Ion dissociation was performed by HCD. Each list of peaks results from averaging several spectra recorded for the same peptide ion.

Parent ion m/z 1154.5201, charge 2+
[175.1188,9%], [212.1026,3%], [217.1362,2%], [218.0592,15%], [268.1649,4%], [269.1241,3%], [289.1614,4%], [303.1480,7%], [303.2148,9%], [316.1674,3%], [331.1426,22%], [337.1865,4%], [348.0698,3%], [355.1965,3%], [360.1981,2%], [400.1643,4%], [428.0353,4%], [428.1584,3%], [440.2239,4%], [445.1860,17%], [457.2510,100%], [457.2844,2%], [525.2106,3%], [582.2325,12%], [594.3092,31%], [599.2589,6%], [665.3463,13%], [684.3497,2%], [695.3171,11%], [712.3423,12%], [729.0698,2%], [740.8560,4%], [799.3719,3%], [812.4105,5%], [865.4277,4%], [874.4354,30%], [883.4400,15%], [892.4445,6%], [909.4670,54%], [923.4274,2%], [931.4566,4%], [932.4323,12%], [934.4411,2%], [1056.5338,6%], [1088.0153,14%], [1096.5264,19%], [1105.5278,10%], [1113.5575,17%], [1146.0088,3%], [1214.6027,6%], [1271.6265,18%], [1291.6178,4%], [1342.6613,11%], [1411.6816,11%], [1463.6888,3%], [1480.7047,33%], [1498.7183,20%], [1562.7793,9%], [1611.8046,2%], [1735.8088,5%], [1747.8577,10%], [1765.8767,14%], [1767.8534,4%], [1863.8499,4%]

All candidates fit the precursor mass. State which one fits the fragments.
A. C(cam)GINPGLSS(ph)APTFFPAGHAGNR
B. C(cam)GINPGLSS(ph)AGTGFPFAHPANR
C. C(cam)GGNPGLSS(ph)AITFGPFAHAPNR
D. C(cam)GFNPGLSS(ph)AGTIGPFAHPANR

The answer is B.

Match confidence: 0.95
Identified fragments: 175.1188 = y1+ | 212.1026 = internal NP | 218.0592 = b2+ | 268.1649 = internal PGL | 269.1241 = internal NPG | 289.1614 = y2+ | 303.1480 = a3+ | 316.1674 = internal PFA | 331.1426 = b3+ | 355.1965 = internal PGLS | 360.1981 = y3+ | 428.1584 = b4-NH3+ | 440.2239 = y4-NH3+ | 445.1860 = b4+ | 457.2510 = y4+ | 525.2106 = b5-NH3+ | 582.2325 = b6-NH3+ | 594.3092 = y5+ | 599.2589 = b6+ | 665.3463 = y6+ | 684.3497 = a7+ | 695.3171 = b7-NH3+ | 712.3423 = b7+ | 799.3719 = b8+ | 812.4105 = y7+ | 883.4400 = y18-H3PO4++ | 892.4445 = y8-NH3+ | 909.4670 = y8+ | 923.4274 = y18-H2O++ | 932.4323 = y18++ | 1056.5338 = y9+ | 1096.5264 = y10-NH3+ | 1105.5278 = p-H3PO4++ | 1113.5575 = y10+ | 1146.0088 = p-NH3++ | 1214.6027 = y11+ | 1271.6265 = y12+ | 1342.6613 = y13+ | 1411.6816 = y14-H3PO4+ | 1498.7183 = y15-H3PO4+ | 1611.8046 = y16-H3PO4+ | 1765.8767 = y18-H3PO4+ | 1863.8499 = y18+